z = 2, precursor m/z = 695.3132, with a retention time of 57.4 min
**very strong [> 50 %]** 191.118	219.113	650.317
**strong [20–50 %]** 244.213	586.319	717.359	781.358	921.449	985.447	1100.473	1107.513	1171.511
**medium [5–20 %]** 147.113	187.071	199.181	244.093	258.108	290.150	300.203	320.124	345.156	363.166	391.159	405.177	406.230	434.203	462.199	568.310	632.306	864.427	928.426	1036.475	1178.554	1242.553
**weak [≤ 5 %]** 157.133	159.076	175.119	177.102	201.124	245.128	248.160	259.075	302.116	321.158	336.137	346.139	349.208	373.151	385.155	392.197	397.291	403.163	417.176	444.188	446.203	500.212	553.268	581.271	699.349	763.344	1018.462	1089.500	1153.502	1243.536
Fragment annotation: 147.113 y(1), 248.160 y(2), 349.208 y(3), 406.230 y(4), 553.268 y(5), 650.317 y(6), 781.358 y(7), 928.426 y(8), 985.447 y(9), 1100.473 y(10), 1171.511 y(11), 1242.553 y(12), 219.113 b(2), 290.150 b(3), 405.177 b(4), 462.199 b(5), 586.319 y(6)-CH4SO, 632.306 y(6)-H2O, 717.359 y(7)-CH4SO, 763.344 y(7)-H2O, 864.427 y(8)-CH4SO, 921.449 y(9)-CH4SO, 1036.475 y(10)-CH4SO, 1107.513 y(11)-CH4SO, 1153.502 y(11)-H2O, 1178.554 y(12)-CH4SO, 444.188 b(5)-H2O, 191.118 a(2), 434.203 a(5), 159.076 GT internal, 187.071 AD internal, 244.093 ADG internal, 258.108 AAD internal, 302.116 PM(+15.99)G internal, 320.124 DGF internal, 336.137 GFM internal, 391.159 ADGF internal, 403.163 PM(+15.99)GT internal
Ranking:
#1 FAADGFMPM(+15.99)GTTK, 0.99
Modified residues: oxidation on M9
Chemical formula: C61H92N14O19S2
Calculated monoisotopic mass: 1388.6105 Da
Backbone bonds with an ion: 12 of 12
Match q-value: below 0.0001
Species: Entamoeba histolytica
Observed mass: 1388.612 Da

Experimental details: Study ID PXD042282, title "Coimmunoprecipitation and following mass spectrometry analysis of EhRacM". Sample species: Entamoeba histolytica HM-1:IMSS. Cleavage enzyme: trypsin. MS instrument: Orbitrap Fusion Lumos.